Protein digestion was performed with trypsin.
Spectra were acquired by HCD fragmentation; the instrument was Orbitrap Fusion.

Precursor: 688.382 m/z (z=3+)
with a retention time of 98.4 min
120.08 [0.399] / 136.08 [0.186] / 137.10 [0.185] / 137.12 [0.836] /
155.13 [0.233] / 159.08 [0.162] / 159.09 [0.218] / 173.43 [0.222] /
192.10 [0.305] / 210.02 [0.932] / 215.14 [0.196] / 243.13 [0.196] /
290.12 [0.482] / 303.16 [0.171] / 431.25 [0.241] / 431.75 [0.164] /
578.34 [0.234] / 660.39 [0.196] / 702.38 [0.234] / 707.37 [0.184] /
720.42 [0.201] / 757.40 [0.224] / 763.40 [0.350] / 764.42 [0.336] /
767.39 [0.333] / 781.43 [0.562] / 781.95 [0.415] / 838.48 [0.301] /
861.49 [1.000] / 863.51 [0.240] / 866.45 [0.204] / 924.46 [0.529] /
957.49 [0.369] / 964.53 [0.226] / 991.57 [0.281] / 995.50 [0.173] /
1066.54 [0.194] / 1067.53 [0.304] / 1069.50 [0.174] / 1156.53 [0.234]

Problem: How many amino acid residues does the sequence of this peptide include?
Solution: 18 residues.

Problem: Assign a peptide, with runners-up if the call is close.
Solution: TGMVIHQVEAK(+8.01)PSVYFIK(+8.01), 99%

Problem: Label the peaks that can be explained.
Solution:
| m/z | ion |
|---|---|
| 120.08 | F immonium |
| 136.08 | Y immonium |
| 137.12 | y1-H2O |
| 155.13 | y1 |
| 159.08 | b2 |
| 290.12 | b3 |
| 431.25 | y7 2+ |
| 578.34 | y4 |
| 767.39 | b7 |
| 781.43 | y13 2+ |
| 861.49 | y7 |
| 866.45 | b8 |
| 995.50 | b9 |
| 1066.54 | b10 |

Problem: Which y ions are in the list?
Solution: y1, y4, y7 and y13.

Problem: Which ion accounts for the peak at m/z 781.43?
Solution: For m/z 781.43, the assignment is y13 2+: the last 13 residues (HQVEAKPSVYFIK), charge 2+.

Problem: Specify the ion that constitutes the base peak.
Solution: m/z 861.49 represents y7, namely the last 7 residues (PSVYFIK), charge 1+.